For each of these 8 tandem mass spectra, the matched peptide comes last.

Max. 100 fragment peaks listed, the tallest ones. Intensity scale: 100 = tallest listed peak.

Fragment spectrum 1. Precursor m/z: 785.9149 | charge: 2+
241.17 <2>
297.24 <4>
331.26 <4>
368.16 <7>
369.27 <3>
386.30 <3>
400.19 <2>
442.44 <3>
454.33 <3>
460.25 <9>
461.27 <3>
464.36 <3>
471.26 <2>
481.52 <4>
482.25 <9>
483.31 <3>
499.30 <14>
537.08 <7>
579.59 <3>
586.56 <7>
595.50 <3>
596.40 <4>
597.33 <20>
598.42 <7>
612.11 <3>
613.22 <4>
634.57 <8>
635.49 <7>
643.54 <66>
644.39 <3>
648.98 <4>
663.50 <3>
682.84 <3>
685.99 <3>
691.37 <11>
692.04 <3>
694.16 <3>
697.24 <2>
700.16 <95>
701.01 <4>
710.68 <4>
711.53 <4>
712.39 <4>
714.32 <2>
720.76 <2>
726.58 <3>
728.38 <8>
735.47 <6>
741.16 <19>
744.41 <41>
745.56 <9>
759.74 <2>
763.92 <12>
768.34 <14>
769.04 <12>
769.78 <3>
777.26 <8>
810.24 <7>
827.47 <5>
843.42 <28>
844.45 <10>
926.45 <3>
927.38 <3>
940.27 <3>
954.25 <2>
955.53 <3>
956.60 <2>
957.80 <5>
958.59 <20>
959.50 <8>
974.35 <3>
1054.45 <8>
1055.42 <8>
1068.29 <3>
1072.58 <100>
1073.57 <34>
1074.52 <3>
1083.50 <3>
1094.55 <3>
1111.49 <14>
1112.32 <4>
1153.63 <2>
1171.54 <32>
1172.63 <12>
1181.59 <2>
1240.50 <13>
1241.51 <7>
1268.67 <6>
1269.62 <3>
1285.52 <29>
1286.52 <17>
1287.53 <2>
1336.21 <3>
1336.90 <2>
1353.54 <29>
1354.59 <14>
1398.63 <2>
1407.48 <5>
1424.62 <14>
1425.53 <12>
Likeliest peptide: TAINVNDVFHEIAK
Probability: 99%
Next best: -
Modifications: none | Stretches of unproven order: T1-A2
Explained peaks:
331.26 → y3
460.25 → y4
597.33 → y5
744.41 → y6
843.42 → y7
958.59 → y8
1072.58 → y9
1171.54 → y10
1285.52 → y11
643.54 → y11++
1398.63 → y12
700.16 → y12++
400.19 → b4
499.30 → b5
613.22 → b6
728.38 → b7
827.47 → b8
974.35 → b9
1111.49 → b10
1240.50 → b11
1353.54 → b12
1424.62 → b13
1054.45 → y9-H2O
1055.42 → y9-NH3
1153.63 → y10-H2O
1268.67 → y11-NH3
482.25 → b5-NH3
596.40 → b6-NH3
1094.55 → b10-NH3
471.26 → a5
461.27 → y4 isotope
483.31 → b5-NH3 isotope
598.42 → y5 isotope
745.56 → y6 isotope
844.45 → y7 isotope
959.50 → y8 isotope
1073.57 → y9 isotope
1112.32 → b10 isotope
1172.63 → y10 isotope
1241.51 → b11 isotope
1269.62 → y11-NH3 isotope
1286.52 → y11 isotope
1354.59 → b12 isotope
1425.53 → b13 isotope

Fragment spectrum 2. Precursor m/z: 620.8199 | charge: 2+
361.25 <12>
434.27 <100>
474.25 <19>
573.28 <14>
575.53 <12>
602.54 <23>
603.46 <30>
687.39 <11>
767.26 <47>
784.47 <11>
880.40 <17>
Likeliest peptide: [-17.0265]-QDDLVNVIWR
Probability: 90%
Next best: -
Modifications: cyclisation to pyroglutamate on the N-terminus | Stretches of unproven order: Q1-V5, W9-R10
Explained peaks:
361.25 → y2
474.25 → y3
573.28 → y4
687.39 → y5
767.26 → b7
880.40 → b8

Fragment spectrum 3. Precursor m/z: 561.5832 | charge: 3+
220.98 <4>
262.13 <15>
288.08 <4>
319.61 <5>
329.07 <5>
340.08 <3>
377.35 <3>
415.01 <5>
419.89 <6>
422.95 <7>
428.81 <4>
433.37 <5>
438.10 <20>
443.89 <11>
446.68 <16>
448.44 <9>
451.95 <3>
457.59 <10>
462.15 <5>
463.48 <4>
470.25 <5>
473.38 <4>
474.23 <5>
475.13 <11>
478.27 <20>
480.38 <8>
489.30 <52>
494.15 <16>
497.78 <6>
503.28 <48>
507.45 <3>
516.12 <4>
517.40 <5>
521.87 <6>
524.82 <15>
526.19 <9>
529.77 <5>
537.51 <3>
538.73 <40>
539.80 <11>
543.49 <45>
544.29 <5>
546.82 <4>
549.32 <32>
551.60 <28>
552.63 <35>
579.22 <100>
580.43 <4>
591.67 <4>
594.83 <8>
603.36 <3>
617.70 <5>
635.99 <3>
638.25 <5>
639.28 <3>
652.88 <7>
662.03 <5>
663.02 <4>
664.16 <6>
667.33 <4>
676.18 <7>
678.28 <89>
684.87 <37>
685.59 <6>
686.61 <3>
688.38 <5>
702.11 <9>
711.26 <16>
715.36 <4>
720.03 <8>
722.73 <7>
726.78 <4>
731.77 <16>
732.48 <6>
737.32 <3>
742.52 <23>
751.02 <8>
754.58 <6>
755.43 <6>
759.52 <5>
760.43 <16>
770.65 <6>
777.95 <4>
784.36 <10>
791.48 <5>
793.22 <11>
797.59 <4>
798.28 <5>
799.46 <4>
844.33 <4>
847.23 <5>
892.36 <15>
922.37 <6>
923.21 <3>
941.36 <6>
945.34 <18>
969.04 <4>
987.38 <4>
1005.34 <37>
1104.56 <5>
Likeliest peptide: YGSAHTDC[+57.0215]IVTTDDK
Probability: 99%
Next best: -
Modifications: carbamidomethylation on C8 | Stretches of unproven order: T6-C8, T12-D13, D14-K15
Explained peaks:
262.13 → y2
478.27 → y4
579.22 → y5
678.28 → y6
791.48 → y7
652.88 → y11++
688.38 → y12++
731.77 → y13++
760.43 → y14++
220.98 → b2
516.12 → b5
892.36 → b8
446.68 → b8++
1005.34 → b9
503.28 → b9++
1104.56 → b10
552.63 → b10++
711.26 → b13++
524.82 → y9-H2O++
987.38 → b9-H2O
494.15 → b9-H2O++
438.10 → b8-H2O++ or b8-NH3++

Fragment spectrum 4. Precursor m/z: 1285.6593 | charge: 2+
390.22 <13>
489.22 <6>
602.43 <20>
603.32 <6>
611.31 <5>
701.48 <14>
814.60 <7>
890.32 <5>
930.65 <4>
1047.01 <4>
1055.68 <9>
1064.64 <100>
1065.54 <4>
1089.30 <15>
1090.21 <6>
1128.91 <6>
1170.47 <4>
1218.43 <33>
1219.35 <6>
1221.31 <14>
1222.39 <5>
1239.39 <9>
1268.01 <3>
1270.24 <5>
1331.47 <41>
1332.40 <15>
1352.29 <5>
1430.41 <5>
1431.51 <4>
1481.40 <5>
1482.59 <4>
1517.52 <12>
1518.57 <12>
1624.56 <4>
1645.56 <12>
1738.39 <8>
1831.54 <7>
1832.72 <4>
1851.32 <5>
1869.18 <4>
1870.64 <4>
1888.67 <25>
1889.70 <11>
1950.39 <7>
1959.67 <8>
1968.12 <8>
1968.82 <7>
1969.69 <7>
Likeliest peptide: LTVEPAAGGEQSVLEC[+57.0215]DIVLVSAGR
Probability: 99%
Next best: -
Modifications: carbamidomethylation on C16 | Stretches of unproven order: L1-V3, P5-A6, G9-E10, C16-I18, S22-R25
Explained peaks:
390.22 → y4
489.22 → y5
602.43 → y6
701.48 → y7
1089.30 → y10
1218.43 → y11
1331.47 → y12
1430.41 → y13
1517.52 → y14
1645.56 → y15
1831.54 → y17
1888.67 → y18
1959.67 → y19
1064.64 → y21++
1128.91 → y22++
611.31 → b6
1239.39 → b13
1352.29 → b14
1481.40 → b15
1968.82 → b19
1870.64 → y18-H2O
1221.31 → b13-H2O
1624.56 → b16-NH3
1738.39 → b17-H2O
603.32 → y6 isotope
1090.21 → y10 isotope
1219.35 → y11 isotope
1332.40 → y12 isotope
1431.51 → y13 isotope
1482.59 → b15 isotope
1518.57 → y14 isotope
1832.72 → y17 isotope
1889.70 → y18 isotope
1969.69 → b19 isotope

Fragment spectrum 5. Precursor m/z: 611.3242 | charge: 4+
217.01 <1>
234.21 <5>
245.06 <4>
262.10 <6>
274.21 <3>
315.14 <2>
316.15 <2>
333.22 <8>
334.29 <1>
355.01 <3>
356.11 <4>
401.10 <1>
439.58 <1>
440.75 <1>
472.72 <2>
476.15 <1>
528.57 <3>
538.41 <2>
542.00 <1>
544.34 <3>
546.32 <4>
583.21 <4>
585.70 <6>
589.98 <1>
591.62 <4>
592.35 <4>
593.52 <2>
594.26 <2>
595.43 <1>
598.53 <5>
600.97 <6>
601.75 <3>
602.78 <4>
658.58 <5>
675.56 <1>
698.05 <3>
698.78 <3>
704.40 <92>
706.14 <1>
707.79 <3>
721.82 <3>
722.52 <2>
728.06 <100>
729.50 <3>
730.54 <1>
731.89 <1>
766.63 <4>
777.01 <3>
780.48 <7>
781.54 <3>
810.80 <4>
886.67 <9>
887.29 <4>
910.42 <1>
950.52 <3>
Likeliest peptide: NFAPLKPLFVDLHMGSHSYLR
Probability: 99%
Next best: -
Modifications: none | Stretches of unproven order: N1-F2, P4-K6, P7-F9, V10-D11, L12-H17, S18-R21
Explained peaks:
538.41 → y4
600.97 → y10++
707.79 → y12++
886.67 → y15++
704.40 → y18+++
728.06 → y19+++
262.10 → b2
333.22 → b3
245.06 → b2-NH3
315.14 → b3-H2O
234.21 → a2

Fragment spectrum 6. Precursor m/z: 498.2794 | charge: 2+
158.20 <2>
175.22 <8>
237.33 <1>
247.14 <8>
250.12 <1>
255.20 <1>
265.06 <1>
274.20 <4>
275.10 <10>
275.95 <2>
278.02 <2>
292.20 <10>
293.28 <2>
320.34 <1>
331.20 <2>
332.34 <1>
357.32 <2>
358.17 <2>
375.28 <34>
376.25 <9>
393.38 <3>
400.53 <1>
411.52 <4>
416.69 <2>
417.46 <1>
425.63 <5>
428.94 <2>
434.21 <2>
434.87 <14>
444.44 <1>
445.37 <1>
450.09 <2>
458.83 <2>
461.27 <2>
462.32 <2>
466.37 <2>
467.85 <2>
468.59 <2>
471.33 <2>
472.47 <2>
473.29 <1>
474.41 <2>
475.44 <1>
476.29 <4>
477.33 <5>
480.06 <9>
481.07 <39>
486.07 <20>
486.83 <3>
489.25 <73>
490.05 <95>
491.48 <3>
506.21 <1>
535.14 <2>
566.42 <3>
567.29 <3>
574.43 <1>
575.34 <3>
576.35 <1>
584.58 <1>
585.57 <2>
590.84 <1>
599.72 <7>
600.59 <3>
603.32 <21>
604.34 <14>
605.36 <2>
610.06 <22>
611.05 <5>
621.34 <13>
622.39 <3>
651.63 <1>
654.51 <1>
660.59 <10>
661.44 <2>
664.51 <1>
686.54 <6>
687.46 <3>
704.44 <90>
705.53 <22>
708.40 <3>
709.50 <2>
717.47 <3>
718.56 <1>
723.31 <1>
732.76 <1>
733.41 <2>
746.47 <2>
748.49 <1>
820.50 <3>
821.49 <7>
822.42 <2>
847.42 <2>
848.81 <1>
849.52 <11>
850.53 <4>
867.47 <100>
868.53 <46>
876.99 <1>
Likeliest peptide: KYTIDTVR
Probability: 99%
Next best: -
Modifications: none | Stretches of unproven order: I4-D5, T6-V7
Explained peaks:
175.22 → y1
375.28 → y3
704.44 → y6
867.47 → y7
434.21 → y7++
292.20 → b2
393.38 → b3
621.34 → b5
821.49 → b7
357.32 → y3-H2O
358.17 → y3-NH3
849.52 → y7-H2O
275.10 → b2-NH3
603.32 → y5 or b5-H2O
489.25 → prec-H2O++
622.39 → b5 isotope
705.53 → y6 isotope
822.42 → b7 isotope
868.53 → y7 isotope

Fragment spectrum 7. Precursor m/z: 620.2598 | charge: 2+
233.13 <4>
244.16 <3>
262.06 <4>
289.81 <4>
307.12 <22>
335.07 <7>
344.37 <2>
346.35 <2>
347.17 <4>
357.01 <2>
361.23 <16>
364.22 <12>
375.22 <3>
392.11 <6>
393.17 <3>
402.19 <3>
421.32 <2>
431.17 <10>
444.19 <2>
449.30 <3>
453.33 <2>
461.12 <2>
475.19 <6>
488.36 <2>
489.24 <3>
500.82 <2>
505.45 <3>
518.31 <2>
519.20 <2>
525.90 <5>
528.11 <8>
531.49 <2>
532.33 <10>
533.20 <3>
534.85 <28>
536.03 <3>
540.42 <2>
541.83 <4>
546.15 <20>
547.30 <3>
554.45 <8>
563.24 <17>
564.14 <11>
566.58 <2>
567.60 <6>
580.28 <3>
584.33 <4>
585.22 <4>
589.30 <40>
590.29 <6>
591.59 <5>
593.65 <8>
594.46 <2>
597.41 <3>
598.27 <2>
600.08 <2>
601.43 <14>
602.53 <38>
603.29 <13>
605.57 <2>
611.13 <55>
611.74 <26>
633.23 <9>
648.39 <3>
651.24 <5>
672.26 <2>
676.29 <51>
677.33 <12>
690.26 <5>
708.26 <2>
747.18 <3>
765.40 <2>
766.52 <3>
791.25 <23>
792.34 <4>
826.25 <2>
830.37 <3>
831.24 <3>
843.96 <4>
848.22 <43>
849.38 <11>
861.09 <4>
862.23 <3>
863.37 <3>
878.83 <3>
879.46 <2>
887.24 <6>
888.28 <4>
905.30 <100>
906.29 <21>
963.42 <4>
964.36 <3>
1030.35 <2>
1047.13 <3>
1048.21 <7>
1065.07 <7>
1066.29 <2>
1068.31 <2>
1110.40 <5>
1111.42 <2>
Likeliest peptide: GGGYGGDSGGNWR
Probability: 99%
Next best: -
Modifications: none | Stretches of unproven order: W12-R13
Explained peaks:
361.23 → y2
475.19 → y3
532.33 → y4
589.30 → y5
676.29 → y6
791.25 → y7
848.22 → y8
905.30 → y9
534.85 → y10++
563.24 → y11++
335.07 → b4
392.11 → b5
651.24 → b8
708.26 → b9
830.37 → y8-H2O
887.24 → y9-H2O
554.45 → y11-H2O++
431.17 → b6-H2O
546.15 → b7-H2O
633.23 → b8-H2O
690.26 → b9-H2O
747.18 → b10-H2O
307.12 → a4
364.22 → a5
611.13 → prec-H2O++
533.20 → y4 isotope
547.30 → b7-H2O isotope
590.29 → y5 isotope
677.33 → y6 isotope
792.34 → y7 isotope
849.38 → y8 isotope
906.29 → y9 isotope

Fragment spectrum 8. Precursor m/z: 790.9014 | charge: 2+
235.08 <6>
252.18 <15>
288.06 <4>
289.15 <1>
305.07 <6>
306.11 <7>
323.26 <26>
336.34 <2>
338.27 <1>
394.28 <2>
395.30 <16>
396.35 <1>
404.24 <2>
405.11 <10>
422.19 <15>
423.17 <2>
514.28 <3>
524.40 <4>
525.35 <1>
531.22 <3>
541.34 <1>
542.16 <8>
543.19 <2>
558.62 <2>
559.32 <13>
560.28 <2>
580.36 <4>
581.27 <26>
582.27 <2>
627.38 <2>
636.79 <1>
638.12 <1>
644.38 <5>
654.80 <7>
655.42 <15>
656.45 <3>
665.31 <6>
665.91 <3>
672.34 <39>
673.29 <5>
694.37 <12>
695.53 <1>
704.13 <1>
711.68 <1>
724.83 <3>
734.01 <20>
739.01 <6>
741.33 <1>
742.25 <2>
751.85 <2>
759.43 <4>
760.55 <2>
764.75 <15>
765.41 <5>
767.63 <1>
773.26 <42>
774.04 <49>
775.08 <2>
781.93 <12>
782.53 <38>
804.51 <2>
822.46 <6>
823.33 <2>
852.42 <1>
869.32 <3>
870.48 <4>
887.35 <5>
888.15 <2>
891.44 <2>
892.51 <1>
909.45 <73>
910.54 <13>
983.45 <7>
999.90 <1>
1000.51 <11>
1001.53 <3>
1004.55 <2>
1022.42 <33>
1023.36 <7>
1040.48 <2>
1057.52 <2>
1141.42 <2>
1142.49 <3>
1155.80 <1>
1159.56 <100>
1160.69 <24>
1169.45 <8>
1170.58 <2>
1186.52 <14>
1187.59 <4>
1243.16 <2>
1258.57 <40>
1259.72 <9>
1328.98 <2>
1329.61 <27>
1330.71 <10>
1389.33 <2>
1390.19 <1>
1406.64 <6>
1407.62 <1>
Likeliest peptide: NHAVHISQIGEGYR
Probability: 99%
Next best: -
Modifications: none | Stretches of unproven order: G12-Y13
Explained peaks:
395.30 → y3
524.40 → y4
581.27 → y5
694.37 → y6
822.46 → y7
909.45 → y8
1022.42 → y9
1159.56 → y10
580.36 → y10++
1258.57 → y11
1329.61 → y12
665.31 → y12++
734.01 → y13++
252.18 → b2
323.26 → b3
422.19 → b4
559.32 → b5
672.34 → b6
759.43 → b7
887.35 → b8
1000.51 → b9
1186.52 → b11
1406.64 → b13
1142.49 → y10-NH3
235.08 → b2-NH3
305.07 → b3-H2O
306.11 → b3-NH3
405.11 → b4-NH3
542.16 → b5-NH3
655.42 → b6-NH3
742.25 → b7-NH3
869.32 → b8-H2O
870.48 → b8-NH3
983.45 → b9-NH3
1169.45 → b11-NH3
394.28 → a4
531.22 → a5
644.38 → a6
781.93 → prec-H2O++
396.35 → y3 isotope
423.17 → b4 isotope
525.35 → y4 isotope
543.19 → b5-NH3 isotope
560.28 → b5 isotope
582.27 → y5 isotope
656.45 → b6-NH3 isotope
673.29 → b6 isotope
695.53 → y6 isotope
760.55 → b7 isotope
823.33 → y7 isotope
910.54 → y8 isotope
1001.53 → b9 isotope
1023.36 → y9 isotope
1160.69 → y10 isotope
1170.58 → b11-NH3 isotope
1187.59 → b11 isotope
1259.72 → y11 isotope
1330.71 → y12 isotope
1407.62 → b13 isotope

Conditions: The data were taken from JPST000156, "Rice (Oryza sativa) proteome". The sample originates from Oryza sativa. Shotgun proteogenomics of undifferentiated cultured rice cells to build a proteome database that maps peptides to the rice genome and finds novel gene features. Tryptic digests were analysed unfractionated or after strong cation exchange or isoelectric focusing fractionation. Proteins were subjected to digestion with trypsin. The data come from LTQ Orbitrap. Fragment tolerance: 0.5 m/z.